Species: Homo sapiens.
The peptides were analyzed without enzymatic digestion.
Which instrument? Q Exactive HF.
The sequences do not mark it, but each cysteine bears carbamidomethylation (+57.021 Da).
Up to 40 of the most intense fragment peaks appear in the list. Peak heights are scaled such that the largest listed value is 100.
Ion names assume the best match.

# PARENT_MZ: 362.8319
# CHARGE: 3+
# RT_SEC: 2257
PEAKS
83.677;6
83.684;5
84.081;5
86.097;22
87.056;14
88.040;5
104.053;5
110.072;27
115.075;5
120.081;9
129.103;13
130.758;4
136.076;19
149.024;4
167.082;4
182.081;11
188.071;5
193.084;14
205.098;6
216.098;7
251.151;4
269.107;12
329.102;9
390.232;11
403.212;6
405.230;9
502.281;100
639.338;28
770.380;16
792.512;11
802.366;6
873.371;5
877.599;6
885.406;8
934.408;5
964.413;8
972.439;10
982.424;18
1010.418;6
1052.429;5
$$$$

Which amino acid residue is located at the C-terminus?
V, that is, valine.

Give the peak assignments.
87.056,a1+
88.040,imm. D
104.053,imm. M
110.072,imm. H
269.107,int MH
405.230,y3+
502.281,y4+
639.338,y5+
770.380,y6+
885.406,y7+
972.439,y8+

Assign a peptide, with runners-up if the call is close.
NSDMHPMRV
Assignment confidence: very high, 99%

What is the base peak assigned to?
m/z 502.281, ion y4+, the last 4 residues (PMRV), charge 1+.